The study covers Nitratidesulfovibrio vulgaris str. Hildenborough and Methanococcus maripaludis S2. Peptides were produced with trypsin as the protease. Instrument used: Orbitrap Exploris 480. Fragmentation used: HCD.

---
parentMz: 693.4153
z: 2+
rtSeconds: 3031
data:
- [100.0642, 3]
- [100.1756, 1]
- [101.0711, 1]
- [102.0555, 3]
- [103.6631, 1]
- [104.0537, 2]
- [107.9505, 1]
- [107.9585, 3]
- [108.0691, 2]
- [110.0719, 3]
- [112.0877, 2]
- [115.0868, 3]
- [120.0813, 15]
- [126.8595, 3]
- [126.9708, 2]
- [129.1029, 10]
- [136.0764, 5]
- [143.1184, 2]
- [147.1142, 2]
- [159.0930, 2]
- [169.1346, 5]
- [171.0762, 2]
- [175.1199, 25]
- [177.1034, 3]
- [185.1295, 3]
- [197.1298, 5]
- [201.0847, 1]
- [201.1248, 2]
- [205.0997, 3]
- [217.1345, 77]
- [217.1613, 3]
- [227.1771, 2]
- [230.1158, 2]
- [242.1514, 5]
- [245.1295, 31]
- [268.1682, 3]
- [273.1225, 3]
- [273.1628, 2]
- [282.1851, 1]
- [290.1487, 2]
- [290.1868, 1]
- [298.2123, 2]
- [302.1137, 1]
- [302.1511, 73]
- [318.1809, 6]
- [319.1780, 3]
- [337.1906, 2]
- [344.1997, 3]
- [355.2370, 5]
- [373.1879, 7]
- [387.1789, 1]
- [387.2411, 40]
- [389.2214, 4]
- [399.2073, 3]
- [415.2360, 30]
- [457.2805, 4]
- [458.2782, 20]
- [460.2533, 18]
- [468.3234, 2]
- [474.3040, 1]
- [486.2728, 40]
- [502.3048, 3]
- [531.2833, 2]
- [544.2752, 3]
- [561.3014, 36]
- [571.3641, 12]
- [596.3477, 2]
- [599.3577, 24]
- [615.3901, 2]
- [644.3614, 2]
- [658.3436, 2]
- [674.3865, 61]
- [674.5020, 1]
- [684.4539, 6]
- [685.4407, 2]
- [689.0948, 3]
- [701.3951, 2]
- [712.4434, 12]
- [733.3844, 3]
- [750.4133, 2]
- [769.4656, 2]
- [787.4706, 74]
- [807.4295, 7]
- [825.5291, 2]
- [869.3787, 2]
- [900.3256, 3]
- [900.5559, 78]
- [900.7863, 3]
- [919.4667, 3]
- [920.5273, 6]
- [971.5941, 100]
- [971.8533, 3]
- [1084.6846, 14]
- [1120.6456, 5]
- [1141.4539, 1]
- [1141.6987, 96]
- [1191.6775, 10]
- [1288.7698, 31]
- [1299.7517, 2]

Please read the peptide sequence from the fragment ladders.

For precursor m/z 693.4153 and charge 2+: neutral mass 1384.816 Da.

The y series is read from the C-terminus and starts from water plus a proton (19.018):
y1 175.1199: +156.1021 = R
y2 290.1487: +115.0288 = D
y4 460.2533: +170.1046 = a gap (could be A + V, or G + L/I, in either order)
y5 561.3014: +101.0481 = T
y6 674.3865: +113.0851 = L/I
y7 787.4706: +113.0841 = L/I
y8 900.5559: +113.0853 = L/I
y9 971.5941: +71.0382 = A
y10 1084.6846: +113.0905 = L/I
y11 1141.6987: +57.0141 = G
y12 1288.7698: +147.0711 = F
Whole peptide (MH+) minus the last y ion: 97.05 = P

Beginning at a proton (1.007), read the b ions from the N-terminus:
b2 245.1295: +244.1222 = a gap (could be F + P, or L/I + M, in either order)
b3 302.1511: +57.0216 = G
b4 415.2360: +113.0849 = L/I
b5 486.2728: +71.0368 = A
b6 599.3577: +113.0849 = L/I
b7 712.4434: +113.0857 = L/I
b8 825.5291: +113.0857 = L/I

Sequence with mass gaps: PFGLALLLT[gap 170.1046]DR. Any L could be I.

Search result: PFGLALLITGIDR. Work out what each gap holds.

170.1046: GI, 170.106 by calculation
The whole peptide comes to 1384.808 Da, against 1384.816 measured.

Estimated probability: 99%
Annotation: 175.1199: y1 | 290.1487: y2 | 460.2533: y4 | 561.3014: y5 | 674.3865: y6 | 787.4706: y7 | 900.5559: y8 | 971.5941: y9 | 1084.6846: y10 | 1141.6987: y11 | 1288.7698: y12 | 245.1295: b2 | 302.1511: b3 | 415.2360: b4 | 486.2728: b5 | 599.3577: b6 | 712.4434: b7 | 825.5291: b8 | 273.1225: y2-NH3 | 544.2752: y5-NH3 | 769.4656: y7-H2O | 217.1345: a2 | 387.2411: a4 | 458.2782: a5 | 571.3641: a6 | 177.1034: internal FG-CO | 185.1295: internal LA | 205.0997: internal FG | 227.1771: internal LL | 242.1514: internal GLA | 298.2123: internal LAL | 318.1809: internal FGL | 355.2370: internal GLAL | 389.2214: internal FGLA | 112.0877: R-NH3 immonium | 120.0813: F immonium